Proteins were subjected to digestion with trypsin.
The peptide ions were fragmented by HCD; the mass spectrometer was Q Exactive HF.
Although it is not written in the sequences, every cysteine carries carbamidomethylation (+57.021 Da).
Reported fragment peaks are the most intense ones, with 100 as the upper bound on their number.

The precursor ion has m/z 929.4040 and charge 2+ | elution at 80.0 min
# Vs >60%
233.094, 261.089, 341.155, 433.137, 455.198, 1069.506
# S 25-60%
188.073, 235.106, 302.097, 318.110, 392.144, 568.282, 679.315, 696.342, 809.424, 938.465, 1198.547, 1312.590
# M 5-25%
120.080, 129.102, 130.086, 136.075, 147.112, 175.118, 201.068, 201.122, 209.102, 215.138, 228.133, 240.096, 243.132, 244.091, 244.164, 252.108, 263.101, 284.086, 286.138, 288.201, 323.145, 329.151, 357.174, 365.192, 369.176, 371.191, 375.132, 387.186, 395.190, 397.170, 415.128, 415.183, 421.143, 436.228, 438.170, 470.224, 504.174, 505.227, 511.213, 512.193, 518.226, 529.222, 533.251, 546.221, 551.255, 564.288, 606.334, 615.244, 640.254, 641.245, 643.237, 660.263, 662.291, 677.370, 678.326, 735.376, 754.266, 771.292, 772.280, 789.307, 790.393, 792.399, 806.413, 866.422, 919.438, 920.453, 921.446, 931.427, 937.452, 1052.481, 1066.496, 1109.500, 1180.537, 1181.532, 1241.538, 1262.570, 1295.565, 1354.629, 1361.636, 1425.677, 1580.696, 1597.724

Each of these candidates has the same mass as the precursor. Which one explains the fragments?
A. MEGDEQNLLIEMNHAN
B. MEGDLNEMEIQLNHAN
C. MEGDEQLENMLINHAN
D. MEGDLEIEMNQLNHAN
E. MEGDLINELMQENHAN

MEGDLNEMEIQLNHAN, option B.

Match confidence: 99%
Peak assignments: [(209.102, "int. HA"), (215.138, "int. EI-CO"), (228.133, "int. LN"), (233.094, "a2"), (243.132, "int. EI"), (244.091, "int. NE"), (252.108, "int. NH"), (261.089, "b2"), (284.086, "int. EGD-H2O"), (286.138, "int. GDL"), (302.097, "int. EGD"), (318.110, "b3"), (323.145, "y3-H2O"), (341.155, "y3"), (357.174, "int. LNE"), (365.192, "int. LNH"), (371.191, "int. EIQ"), (375.132, "int. NEM"), (415.128, "b4-H2O"), (415.183, "int. EGDL"), (433.137, "b4"), (436.228, "int. LNHA"), (438.170, "y4-NH3"), (455.198, "y4"), (504.174, "int. NEME"), (518.226, "a5"), (546.221, "b5"), (551.255, "y5-NH3"), (568.282, "y5"), (643.237, "b6-NH3"), (660.263, "b6"), (679.315, "y6-NH3"), (696.342, "y6"), (771.292, "b7-H2O"), (772.280, "b7-NH3"), (789.307, "b7"), (792.399, "y7-NH3"), (809.424, "y7"), (920.453, "y8-H2O"), (921.446, "y8-NH3"), (938.465, "y8"), (1052.481, "y9-NH3"), (1069.506, "y9"), (1180.537, "y10-H2O"), (1181.532, "y10-NH3"), (1198.547, "y10"), (1295.565, "y11-NH3"), (1312.590, "y11"), (1425.677, "y12"), (1580.696, "y14-NH3"), (1597.724, "y14")]